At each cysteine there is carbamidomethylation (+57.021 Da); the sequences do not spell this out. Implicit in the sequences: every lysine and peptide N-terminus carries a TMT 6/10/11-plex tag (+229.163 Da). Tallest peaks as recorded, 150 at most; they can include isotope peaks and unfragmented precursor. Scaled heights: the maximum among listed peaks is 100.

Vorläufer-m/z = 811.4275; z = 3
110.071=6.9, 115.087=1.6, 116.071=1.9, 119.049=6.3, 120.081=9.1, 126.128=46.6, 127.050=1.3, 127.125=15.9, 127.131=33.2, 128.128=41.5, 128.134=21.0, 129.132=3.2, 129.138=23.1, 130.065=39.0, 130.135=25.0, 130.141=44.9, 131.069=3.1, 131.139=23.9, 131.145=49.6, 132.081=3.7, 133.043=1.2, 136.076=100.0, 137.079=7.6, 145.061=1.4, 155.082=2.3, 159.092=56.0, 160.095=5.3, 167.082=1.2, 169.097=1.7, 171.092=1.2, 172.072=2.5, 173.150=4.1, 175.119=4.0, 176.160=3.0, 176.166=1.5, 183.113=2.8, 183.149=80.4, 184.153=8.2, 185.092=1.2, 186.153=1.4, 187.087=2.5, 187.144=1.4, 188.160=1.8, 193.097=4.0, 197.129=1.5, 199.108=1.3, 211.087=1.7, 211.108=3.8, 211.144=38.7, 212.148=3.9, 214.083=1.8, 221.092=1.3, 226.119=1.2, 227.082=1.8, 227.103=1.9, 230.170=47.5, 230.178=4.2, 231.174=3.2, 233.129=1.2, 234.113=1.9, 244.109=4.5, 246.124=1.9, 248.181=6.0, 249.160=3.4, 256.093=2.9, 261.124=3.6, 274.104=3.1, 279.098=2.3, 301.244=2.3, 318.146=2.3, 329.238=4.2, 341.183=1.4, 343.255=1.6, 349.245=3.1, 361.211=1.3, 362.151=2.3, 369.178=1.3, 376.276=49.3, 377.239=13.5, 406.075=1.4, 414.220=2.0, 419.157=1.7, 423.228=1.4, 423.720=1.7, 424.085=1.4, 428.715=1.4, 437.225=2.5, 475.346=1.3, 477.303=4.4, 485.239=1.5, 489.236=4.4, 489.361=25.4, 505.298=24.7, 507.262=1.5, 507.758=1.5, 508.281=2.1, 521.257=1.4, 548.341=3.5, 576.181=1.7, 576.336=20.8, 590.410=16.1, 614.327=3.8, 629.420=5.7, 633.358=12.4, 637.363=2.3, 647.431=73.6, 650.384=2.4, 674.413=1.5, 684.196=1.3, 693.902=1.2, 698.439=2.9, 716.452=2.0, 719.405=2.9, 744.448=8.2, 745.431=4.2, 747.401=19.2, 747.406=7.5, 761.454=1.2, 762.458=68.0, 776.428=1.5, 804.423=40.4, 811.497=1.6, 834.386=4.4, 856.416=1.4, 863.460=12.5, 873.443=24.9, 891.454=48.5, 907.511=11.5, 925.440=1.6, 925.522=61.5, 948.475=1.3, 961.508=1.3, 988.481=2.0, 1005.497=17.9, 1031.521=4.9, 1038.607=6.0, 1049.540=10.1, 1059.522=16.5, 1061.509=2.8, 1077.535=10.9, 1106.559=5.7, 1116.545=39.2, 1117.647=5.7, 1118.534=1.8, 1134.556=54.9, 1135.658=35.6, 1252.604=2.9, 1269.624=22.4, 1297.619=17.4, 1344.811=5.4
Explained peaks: 376.276 = y1 +K, 489.361 = y2 +L, 590.410 = y3 +T, 647.431 = y4 +G, 762.458 = y5 +N(+0.98), 925.522 = y6 +Y, 1038.607 = y7 +I, 1135.658 = y8 +P, 377.239 = b1 +F, 505.298 = b2 +Q, 576.336 = b3 +A, 633.358 = b4 +G, 747.401 = b5 +N, 804.423 = b6 +G, 891.454 = b7 +S, 1077.535 = b8 +W, 1134.556 = b9 +G, 1297.619 = b10 +Y, 629.420 = y4-18, 744.448 = y5-18, 745.431 = y5-17, 907.511 = y6-18, 1117.647 = y8-18, 873.443 = b7-18, 1059.522 = b8-18, 1116.545 = b9-18, 349.245 = a1, 477.303 = a2, 548.341 = a3, 719.405 = a5, 776.428 = a6, 863.460 = a7, 1049.540 = a8, 1106.559 = a9, 1269.624 = a10, 127.050 = int GS-18, 145.061 = int GS, 172.072 = int GN, 183.149 = int PI-28, 193.097 = int GY-28, 211.144 = int PI, 221.092 = int GY, 233.129 = int YP-28, 244.109 = int WG, 256.093 = int N(+0.98)GT-18, 261.124 = int YP, 274.104 = int N(+0.98)GT, 279.098 = int YN(+0.98), 318.146 = int GYP, 489.236 = int PIYN(+0.98), 120.081 = Imm-F, 136.076 = Imm-Y, 159.092 = Imm-W, 230.170 = intact tag, 126.128 = reporter ion, 127.125 = reporter ion, 127.131 = reporter ion, 128.128 = reporter ion, 128.134 = reporter ion, 129.132 = reporter ion, 129.138 = reporter ion, 130.135 = reporter ion, 130.141 = reporter ion, 131.139 = reporter ion, 131.145 = reporter ion, 137.079 = Imm-Y M+1, 160.095 = Imm-W M+1, 184.153 = int PI-28 M+1, 212.148 = int PI M+1, 231.174 = intact tag M+1
Best hit: FQAGNGSWGYPIYN(+0.98)GTLK (99%)
PTMs: deamidation on N14
Molecular formula: C108[13C]8H168N24[15N]2O31
Calculated mass: 2431.2578 Da
Precursor error: +1.2 ppm
Bonds covered: 17 of 17
From protein: Plakophilin-1 (PKP1, Q13835)
Position in protein: 92-109
Species: Homo sapiens
Order not shown by the fragments: none

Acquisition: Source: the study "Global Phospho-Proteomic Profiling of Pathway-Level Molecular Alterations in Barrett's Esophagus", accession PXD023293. The sample was sourced from Homo sapiens. Sample conditions: material: esophageal biopsy; multiplexed: Barrett's esophagus, paired adjacent normal and non-Barrett's control biopsies. Digestion of the proteins employed trypsin. The experiment used Q Exactive HF-X as its mass spectrometer. The software merged each recognised isotope cluster into one peak at charge 1.